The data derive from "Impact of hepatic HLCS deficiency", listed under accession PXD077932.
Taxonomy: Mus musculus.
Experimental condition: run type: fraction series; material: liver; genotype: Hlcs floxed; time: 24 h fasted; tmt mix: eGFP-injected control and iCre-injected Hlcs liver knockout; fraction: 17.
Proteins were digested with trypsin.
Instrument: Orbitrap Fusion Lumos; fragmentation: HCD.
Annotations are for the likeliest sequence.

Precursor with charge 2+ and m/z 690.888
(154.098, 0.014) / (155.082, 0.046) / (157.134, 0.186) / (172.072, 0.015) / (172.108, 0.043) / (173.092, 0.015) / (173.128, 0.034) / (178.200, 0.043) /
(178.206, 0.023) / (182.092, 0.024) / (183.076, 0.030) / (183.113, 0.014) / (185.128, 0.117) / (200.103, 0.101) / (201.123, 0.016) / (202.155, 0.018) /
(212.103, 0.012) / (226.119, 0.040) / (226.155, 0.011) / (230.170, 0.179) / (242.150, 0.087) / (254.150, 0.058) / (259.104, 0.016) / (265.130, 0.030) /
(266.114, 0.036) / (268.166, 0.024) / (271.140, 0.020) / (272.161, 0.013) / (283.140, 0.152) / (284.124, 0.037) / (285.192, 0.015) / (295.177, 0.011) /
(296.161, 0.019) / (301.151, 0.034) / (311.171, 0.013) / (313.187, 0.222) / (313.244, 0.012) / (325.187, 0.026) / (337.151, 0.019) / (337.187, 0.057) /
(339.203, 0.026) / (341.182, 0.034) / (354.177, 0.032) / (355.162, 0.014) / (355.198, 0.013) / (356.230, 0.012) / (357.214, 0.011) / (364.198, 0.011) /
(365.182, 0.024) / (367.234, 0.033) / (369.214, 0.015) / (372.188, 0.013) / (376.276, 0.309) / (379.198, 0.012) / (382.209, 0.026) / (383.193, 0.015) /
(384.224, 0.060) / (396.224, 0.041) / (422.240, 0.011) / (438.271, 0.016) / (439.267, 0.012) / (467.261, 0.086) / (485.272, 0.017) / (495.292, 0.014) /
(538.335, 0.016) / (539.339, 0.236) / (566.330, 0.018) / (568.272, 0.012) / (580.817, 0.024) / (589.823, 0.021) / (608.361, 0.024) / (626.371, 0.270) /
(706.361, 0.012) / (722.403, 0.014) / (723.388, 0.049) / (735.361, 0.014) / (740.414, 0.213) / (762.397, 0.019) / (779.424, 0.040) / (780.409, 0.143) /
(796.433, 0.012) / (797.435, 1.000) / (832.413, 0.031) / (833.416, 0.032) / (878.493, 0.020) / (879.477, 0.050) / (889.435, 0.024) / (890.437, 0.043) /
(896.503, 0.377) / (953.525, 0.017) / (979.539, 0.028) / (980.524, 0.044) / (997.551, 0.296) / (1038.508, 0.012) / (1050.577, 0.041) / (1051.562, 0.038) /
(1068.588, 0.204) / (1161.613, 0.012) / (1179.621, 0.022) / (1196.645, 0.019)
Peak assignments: 376.276 = y1, 539.339 = y2, 626.371 = y3, 740.414 = y4, 797.435 = y5, 896.503 = y6, 997.551 = y7, 1068.588 = y8, 1196.645 = y9, 185.128 = b2, 313.187 = b3, 384.224 = b4, 485.272 = b5, 608.361 = y3-H2O, 722.403 = y4-H2O, 723.388 = y4-NH3, 779.424 = y5-H2O, 780.409 = y5-NH3, 878.493 = y6-H2O, 879.477 = y6-NH3, 979.539 = y7-H2O, 980.524 = y7-NH3, 1050.577 = y8-H2O, 1051.562 = y8-NH3, 1179.621 = y9-NH3, 589.823 = y9-H2O^2, 295.177 = b3-H2O, 296.161 = b3-NH3, 467.261 = b5-H2O, 566.330 = b6-H2O, 157.134 = a2, 285.192 = a3, 356.230 = a4, 155.082 = int AT-H2O, 172.072 = int GN, 172.108 = int QA-CO, 173.092 = int AT, 173.128 = int TV-CO, 183.113 = int TV-H2O, 200.103 = int QA, 201.123 = int TV, 242.150 = int LQ, 254.150 = int ATV-H2O, 259.104 = int GNS, 271.140 = int VGN, 272.161 = int ATV, 283.140 = int QAT-H2O, 301.151 = int QAT, 372.188 = int TVGN, 230.170 = intact tag
Rank 1: ALQATVGNSYK(tmt) 99%
Modified residues: a TMT 6/10/11-plex tag on K11
Formula: C58[13C]4H102N15[15N]O19
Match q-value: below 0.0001
Species: Mus musculus
Order not shown by the fragments: A1-L2